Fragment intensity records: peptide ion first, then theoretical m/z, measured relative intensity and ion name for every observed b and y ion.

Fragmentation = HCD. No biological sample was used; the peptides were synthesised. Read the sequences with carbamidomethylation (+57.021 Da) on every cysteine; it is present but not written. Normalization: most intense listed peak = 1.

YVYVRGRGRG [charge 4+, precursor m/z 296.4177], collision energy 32
- 220.133 | 0.07 (y6^3),
- 223.135 | 0.12 (y4^2),
- 232.140 | 0.09 (y2),
- 251.646 | 0.23 (y5^2),
- 253.156 | 0.53 (y7^3),
- 263.139 | 0.24 (b2),
- 289.162 | 0.33 (y3),
- 307.511 | 1.00 (y8^3),
- 329.696 | 0.13 (y6^2),
- 340.533 | 1.00 (y9^3),
- 379.231 | 0.22 (y7^2),
- 460.762 | 0.49 (y8^2),
- 502.284 | 0.23 (y5)

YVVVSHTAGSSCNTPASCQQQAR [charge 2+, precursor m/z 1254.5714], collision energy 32
- 175.119 | 0.20 (y1),
- 246.156 | 0.16 (y2),
- 263.139 | 0.60 (b2),
- 362.207 | 0.42 (b3),
- 502.273 | 0.18 (y4),
- 630.332 | 0.14 (y5),
- 685.367 | 0.18 (b6),
- 786.414 | 0.38 (b7),
- 790.362 | 0.19 (y6),
- 857.452 | 0.17 (b8),
- 877.394 | 0.25 (y7),
- 914.473 | 0.13 (b9),
- 980.921 | 0.37 (y18^2),
- 1001.505 | 0.10 (b10),
- 1024.437 | 0.35 (y19^2),
- 1045.484 | 1.00 (y9),
- 1073.971 | 0.27 (y20^2),
- 1146.532 | 0.14 (y10),
- 1260.575 | 0.12 (y11),
- 1420.606 | 0.32 (y12),
- 1507.638 | 0.25 (y13),
- 1594.670 | 0.21 (y14),
- 1651.691 | 0.46 (y15),
- 1722.728 | 0.48 (y16),
- 1823.776 | 0.39 (y17)

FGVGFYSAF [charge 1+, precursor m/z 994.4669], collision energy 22
- 237.123 | 0.04 (y2),
- 304.166 | 0.05 (b3),
- 324.155 | 0.05 (y3),
- 361.187 | 0.09 (b4),
- 487.219 | 0.21 (y4),
- 508.255 | 0.35 (b5),
- 634.287 | 0.09 (y5),
- 671.319 | 0.74 (b6),
- 691.309 | 0.14 (y6),
- 758.351 | 0.36 (b7),
- 790.377 | 0.19 (y7),
- 829.388 | 1.00 (b8),
- 847.398 | 0.07 (y8)

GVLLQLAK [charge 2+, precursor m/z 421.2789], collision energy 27
- 147.113 | 0.32 (y1),
- 157.097 | 0.32 (b2),
- 218.150 | 0.07 (y2),
- 270.181 | 0.18 (b3),
- 331.234 | 0.18 (y3),
- 343.234 | 0.20 (y6^2),
- 459.293 | 0.33 (y4),
- 572.377 | 0.65 (y5),
- 685.461 | 1.00 (y6)

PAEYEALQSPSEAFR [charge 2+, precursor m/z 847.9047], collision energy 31
- 169.097 | 0.48 (b2),
- 175.119 | 0.18 (y1),
- 298.140 | 0.81 (b3),
- 322.187 | 0.06 (y2),
- 393.224 | 0.14 (y3),
- 461.203 | 0.34 (b4),
- 590.246 | 0.31 (b5),
- 609.299 | 0.05 (y5),
- 661.283 | 0.43 (b6),
- 706.352 | 0.57 (y6),
- 774.367 | 0.15 (b7),
- 793.384 | 1.00 (y7),
- 902.425 | 0.12 (b8),
- 921.442 | 0.82 (y8),
- 989.457 | 0.08 (b9),
- 1034.526 | 0.66 (y9),
- 1105.564 | 0.64 (y10),
- 1234.606 | 0.43 (y11),
- 1397.670 | 0.33 (y12),
- 1526.712 | 0.19 (y13),
- 1597.749 | 0.10 (y14)

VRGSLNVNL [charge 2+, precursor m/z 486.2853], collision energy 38
- 132.102 | 0.09 (y1),
- 200.619 | 0.01 (b4^2),
- 246.145 | 0.07 (y2),
- 256.177 | 0.02 (b2),
- 257.161 | 0.01 (b5^2),
- 313.198 | 0.01 (b3),
- 314.182 | 0.03 (b6^2),
- 363.716 | 0.02 (b7^2),
- 400.230 | 0.10 (b4),
- 513.314 | 0.20 (b5),
- 627.357 | 1.00 (b6),
- 726.426 | 0.13 (b7),
- 840.469 | 0.08 (b8)